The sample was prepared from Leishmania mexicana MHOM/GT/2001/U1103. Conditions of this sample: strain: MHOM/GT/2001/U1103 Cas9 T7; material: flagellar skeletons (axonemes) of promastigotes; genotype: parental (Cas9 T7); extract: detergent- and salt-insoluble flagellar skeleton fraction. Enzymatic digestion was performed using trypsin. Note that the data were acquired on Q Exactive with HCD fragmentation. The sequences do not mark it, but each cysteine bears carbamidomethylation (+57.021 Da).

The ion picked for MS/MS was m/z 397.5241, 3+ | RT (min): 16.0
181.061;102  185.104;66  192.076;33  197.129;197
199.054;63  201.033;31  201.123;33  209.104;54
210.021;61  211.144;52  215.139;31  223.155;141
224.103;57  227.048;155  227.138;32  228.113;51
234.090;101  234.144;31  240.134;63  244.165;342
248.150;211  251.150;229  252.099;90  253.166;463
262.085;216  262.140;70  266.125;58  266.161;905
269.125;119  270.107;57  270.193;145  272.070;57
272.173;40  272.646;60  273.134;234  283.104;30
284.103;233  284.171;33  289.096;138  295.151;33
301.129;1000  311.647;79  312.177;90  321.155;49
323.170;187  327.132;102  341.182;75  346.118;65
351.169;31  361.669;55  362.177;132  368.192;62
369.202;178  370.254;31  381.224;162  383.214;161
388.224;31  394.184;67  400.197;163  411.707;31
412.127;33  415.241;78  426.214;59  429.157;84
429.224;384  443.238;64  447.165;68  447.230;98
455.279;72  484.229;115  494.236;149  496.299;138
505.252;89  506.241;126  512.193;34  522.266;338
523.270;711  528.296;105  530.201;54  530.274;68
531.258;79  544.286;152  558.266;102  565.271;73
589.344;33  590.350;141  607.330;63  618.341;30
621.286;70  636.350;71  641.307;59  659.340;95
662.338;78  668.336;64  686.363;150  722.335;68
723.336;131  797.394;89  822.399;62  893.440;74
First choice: TCQGTVYHKP (90%)
Elemental formula: C51H79N15O16S
Mass error: -3.8 ppm
Explained intensity: 10%
Backbone bonds with an ion: 5 of 9
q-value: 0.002
Protein: pyruvate dehydrogenase (acetyl-transferring) (LMXM_18_1380, E9ARS2)
Residues: 369-378
Species: Leishmania mexicana
Matched peaks:
227.138: y2-NH3
234.090: a2
244.165: y2
262.085: b2
272.646: y4 2+
381.224: y3
429.157: b4-H2O
447.165: b4
530.201: b5-H2O
544.286: y4
Probable co-eluting peptide: VPVAVTHDGHR (3+), giving b2 197.129, y2 312.177, y3 369.202, y4 484.229, y5 621.286, y6 722.335